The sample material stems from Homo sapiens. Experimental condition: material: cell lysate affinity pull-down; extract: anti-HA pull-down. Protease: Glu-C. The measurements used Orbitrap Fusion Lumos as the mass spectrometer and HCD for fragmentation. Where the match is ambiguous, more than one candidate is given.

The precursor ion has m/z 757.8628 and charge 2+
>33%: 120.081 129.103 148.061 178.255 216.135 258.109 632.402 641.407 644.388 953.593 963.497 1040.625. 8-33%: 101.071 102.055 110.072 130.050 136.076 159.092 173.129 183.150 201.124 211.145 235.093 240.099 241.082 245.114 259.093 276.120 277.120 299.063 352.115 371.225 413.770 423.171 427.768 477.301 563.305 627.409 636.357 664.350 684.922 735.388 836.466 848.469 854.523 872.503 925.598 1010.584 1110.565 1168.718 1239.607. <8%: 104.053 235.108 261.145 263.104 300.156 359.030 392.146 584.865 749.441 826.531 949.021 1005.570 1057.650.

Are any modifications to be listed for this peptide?
Yes. What should be reported: carbamidomethylation on C3.

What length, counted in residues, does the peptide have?
12 residues.

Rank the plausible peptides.
KLC[Carbamidomethyl]YVALDFEQE
Confidence in the match: 99%
Alternatives: none close

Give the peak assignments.
963.50 (b8); 120.08 (immonium F); 258.11 (y2-18); 148.06 (y1); 259.09 (y2-17); 848.47 (b7); 735.39 (b6); 276.12 (y2); 664.35 (b5); 1239.61 (b10); 1110.57 (b9); 136.08 (immonium Y); 102.06 (immonium E); 130.05 (y1-18); 423.17 (C[Carbamidomethyl]YV internal); 636.36 (a5); 101.07 (immonium Q); 392.15 (DFE internal); 300.16 (ALD internal)